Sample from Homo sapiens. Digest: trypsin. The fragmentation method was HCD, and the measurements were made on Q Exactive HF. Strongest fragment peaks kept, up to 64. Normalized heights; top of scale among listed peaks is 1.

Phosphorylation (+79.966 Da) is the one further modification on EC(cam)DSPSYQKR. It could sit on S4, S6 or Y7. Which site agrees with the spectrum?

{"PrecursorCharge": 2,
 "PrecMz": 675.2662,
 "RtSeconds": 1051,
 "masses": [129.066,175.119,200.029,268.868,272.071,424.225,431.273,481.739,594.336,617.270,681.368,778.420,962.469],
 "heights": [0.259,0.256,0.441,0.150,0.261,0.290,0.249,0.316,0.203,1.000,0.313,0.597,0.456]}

The site of modification is S4; the peptide is EC(cam)DS(ph)PSYQKR. The ion evidence from y5 at 681.368 and y6 at 778.420 matches a modified S4 and not a modification on S6. For y4 at 594.336, y5 at 681.368 and y6 at 778.420, S4 gives a match and placement on Y7 gives none.

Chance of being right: 0.99
Annotated peaks:
778.420 y6
962.469 y8-H3PO4
481.739 y8-H3PO4++
681.368 y5
424.225 y7-H3PO4++
272.071 b2-H2O
175.119 y1
431.273 y3
594.336 y4